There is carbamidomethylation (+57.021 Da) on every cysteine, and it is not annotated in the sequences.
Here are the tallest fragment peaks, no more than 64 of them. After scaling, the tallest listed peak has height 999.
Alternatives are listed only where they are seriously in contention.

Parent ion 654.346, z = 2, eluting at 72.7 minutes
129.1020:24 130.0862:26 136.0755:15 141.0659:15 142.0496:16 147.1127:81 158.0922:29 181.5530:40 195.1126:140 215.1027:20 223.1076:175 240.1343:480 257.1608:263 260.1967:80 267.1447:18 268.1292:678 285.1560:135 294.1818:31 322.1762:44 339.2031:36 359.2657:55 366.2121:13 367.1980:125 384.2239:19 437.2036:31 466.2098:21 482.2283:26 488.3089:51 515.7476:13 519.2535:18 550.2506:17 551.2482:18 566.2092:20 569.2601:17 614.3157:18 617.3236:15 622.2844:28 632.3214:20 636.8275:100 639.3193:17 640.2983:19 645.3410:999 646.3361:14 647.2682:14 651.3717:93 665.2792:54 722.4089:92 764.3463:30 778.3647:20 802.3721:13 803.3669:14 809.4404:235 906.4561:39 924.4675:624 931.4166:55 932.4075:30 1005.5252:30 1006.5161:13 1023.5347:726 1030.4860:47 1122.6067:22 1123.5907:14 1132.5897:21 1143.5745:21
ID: no confident match

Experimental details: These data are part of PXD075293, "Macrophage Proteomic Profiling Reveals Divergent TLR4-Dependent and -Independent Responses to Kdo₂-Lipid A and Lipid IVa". Sample: Mus musculus. The sample: strain: immortalized bone-marrow-derived macrophages (iBMDM); material: cells; genotype: wild type; treatment: Pam3CSK4 priming then transfected Kdo2-lipid A (double stimulation); time: 6 h priming then 24 h transfection. Proteins were cut into peptides with trypsin. Measured on LTQ Orbitrap Elite (HCD).